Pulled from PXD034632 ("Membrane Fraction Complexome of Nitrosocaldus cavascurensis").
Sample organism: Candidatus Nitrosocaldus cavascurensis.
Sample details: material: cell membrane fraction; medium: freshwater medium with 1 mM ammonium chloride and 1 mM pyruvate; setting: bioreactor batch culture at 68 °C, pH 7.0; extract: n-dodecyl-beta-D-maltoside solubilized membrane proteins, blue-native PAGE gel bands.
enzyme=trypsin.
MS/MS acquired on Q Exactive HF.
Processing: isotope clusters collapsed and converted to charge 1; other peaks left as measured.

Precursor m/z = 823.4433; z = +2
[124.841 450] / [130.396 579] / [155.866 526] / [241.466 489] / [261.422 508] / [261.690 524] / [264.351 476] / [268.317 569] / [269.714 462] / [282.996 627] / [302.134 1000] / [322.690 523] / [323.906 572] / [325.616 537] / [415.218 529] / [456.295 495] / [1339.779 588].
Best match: SDVIVLYDADVIPAR
Match confidence: 0.60
Could also be: something else (0.40)
Identified fragments:
mz,ion
302.13,b3
415.22,b4
456.30,y4